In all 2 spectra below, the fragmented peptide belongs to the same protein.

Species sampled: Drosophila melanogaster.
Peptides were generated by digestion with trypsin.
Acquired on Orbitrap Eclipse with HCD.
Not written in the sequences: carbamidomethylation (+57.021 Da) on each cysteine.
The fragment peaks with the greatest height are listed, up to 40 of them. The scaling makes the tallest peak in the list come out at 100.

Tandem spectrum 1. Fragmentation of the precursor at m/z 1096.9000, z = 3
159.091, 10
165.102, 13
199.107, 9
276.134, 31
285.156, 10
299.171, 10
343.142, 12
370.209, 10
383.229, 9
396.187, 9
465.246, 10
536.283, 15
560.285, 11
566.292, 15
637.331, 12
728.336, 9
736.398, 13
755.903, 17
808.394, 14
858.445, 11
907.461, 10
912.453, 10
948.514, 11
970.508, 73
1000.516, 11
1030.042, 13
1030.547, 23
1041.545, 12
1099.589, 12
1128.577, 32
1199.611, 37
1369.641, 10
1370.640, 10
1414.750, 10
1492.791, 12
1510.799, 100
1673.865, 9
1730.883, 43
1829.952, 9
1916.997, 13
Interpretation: FQQGVANLAAVCLSVGYPTIASAPHSIANGFK
Chance of being right: 99%
Interpreted peaks: 199.107: int(PT); 276.134: b2; 285.156: int(QGV); 299.171: int(ANL); 370.209: int(ANLA); 383.229: int(PTIA); 465.246: y4; 536.283: y5; 560.285: b5; 728.336: b7-NH3; 736.398: y7; 755.903: y15++; 858.445: b8; 912.453: b9-NH3; 970.508: y9; 1000.516: b10; 1041.545: y10; 1099.589: b11; 1128.577: y11; 1199.611: y12; 1414.750: y28++; 1492.791: y15-H2O; 1510.799: y15; 1673.865: y16; 1730.883: y17; 1829.952: y18; 1916.997: y19

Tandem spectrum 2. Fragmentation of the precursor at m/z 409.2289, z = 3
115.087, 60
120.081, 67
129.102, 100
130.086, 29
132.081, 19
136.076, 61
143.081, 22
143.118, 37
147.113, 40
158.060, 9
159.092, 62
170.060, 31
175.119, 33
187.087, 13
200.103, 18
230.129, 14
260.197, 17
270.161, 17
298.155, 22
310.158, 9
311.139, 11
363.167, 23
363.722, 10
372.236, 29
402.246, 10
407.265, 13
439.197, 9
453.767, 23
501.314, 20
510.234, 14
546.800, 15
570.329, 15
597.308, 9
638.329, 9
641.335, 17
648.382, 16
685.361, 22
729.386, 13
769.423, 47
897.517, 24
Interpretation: AAWKAQYFIK
Chance of being right: 99%
Interpreted peaks: 115.087: a2; 120.081: immonium F; 129.102: y1-H2O; 130.086: y1-NH3; 136.076: immonium Y; 143.081: b2; 147.113: y1; 159.092: immonium W; 200.103: int(AQ); 260.197: y2; 311.139: int(YF); 363.167: int(AQY); 407.265: y3; 439.197: int(QYF); 510.234: int(AQYF); 570.329: y4; 769.423: y6; 897.517: y7

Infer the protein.
Large ribosomal subunit protein uL10 (RpLP0, P19889).

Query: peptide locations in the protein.
AAWKAQYFIK (7-16), FQQGVANLAAVCLSVGYPTIASAPHSIANGFK (215-246).

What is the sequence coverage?
The peptides include 42 of the 317 residues of the protein (13%).